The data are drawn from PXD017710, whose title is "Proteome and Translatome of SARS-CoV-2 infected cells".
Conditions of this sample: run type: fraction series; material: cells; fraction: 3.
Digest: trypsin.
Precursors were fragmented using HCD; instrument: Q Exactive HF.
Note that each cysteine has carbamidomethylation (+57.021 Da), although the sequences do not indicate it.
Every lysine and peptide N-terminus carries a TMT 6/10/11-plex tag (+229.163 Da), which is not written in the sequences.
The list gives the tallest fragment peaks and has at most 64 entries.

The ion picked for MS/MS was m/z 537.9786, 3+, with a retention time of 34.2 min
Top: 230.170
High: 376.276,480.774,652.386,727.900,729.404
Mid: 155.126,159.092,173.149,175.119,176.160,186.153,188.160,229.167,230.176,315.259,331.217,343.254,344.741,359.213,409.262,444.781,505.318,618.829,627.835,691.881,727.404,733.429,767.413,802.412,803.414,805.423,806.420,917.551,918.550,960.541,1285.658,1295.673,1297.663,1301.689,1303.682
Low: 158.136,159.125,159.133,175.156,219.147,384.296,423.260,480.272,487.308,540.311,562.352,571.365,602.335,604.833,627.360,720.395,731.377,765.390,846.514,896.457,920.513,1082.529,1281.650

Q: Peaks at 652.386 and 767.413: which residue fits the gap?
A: It works out to 115.027, which fits aspartate (D) (residue mass 115.027).

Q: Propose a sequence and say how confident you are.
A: EKEDFEK
Probability correct: 0.99

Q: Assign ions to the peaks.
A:
230.17	cleaved tag
331.22	a1
359.21	b1
376.28	y1
423.26	b3^2
480.77	b4^2
487.31	y2-18
505.32	y2
602.34	int(KED)
618.83	b6^2
627.36	y6^2
652.39	y3
767.41	y4
896.46	y5
960.54	b4

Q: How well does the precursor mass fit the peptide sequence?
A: The m/z calculates to 537.9781, so the error is +1.0 ppm.

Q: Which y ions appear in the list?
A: y1, y2, y3, y4, y5 and y6.

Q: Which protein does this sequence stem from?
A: Bifunctional glutamate/proline--tRNA ligase (EPRS1, P07814), residues 244 to 250.

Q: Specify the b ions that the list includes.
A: b1, b3, b4 and b6.